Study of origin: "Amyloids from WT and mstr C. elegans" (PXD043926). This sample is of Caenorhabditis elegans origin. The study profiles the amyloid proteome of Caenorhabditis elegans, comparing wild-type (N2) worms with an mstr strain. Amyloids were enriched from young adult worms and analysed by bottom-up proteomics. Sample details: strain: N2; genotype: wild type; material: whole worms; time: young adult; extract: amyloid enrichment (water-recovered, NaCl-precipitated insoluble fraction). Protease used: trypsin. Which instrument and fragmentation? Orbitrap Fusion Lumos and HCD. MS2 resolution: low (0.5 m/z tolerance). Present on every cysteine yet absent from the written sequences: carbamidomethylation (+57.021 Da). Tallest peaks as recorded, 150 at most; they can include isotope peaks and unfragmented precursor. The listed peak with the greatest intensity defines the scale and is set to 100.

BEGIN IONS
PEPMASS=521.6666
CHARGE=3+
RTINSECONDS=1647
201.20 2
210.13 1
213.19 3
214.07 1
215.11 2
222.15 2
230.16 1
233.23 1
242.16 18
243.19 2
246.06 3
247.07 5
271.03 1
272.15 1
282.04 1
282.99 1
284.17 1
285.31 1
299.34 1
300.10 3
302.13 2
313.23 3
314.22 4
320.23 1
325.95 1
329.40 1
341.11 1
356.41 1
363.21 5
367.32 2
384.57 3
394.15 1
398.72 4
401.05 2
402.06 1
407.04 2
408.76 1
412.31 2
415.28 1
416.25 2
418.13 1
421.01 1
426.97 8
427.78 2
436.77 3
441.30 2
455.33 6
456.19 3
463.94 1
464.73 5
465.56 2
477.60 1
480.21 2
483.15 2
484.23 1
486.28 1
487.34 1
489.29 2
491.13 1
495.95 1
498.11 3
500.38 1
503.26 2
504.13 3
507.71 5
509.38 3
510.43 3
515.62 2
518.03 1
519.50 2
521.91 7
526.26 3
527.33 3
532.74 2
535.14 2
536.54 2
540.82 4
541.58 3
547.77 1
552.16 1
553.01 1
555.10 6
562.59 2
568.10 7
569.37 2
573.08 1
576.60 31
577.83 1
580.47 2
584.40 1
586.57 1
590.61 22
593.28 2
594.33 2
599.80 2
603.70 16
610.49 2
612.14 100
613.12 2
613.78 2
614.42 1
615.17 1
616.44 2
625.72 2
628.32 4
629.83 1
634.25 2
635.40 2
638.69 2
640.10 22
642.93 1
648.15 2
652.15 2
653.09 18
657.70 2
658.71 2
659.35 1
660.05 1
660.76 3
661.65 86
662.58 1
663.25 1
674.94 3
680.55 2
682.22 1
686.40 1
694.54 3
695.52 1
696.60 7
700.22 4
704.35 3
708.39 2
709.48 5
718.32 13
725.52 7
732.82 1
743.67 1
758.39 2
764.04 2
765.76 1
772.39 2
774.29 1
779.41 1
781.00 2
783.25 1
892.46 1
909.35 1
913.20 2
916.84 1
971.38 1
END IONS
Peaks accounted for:
b(3): 242.16
y(7)++: 398.72
b(6): 483.15
y(9)++: 540.82
y(10)++: 576.60
y(11)-NH3++: 603.70
y(11)++: 612.14
y(12)-NH3++: 653.09
y(12)++: 661.65
y(13)++: 718.32
y(6): 725.52
Assignment: GAIVAAK(carb)LAVVPVRR
Confidence: 90%
Could also be: none
Calculated monoisotopic mass: 1561.9780 Da
Precursor mass error: -0.0 ppm
Matched intensity: 47%
Backbone bonds with an ion: 7 of 14
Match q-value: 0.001
From protein: Small ribosomal subunit protein uS5 (rps-2, P51403)
Residues: 149-163
Taxon: Caenorhabditis elegans
Measured neutral mass: 1561.978 Da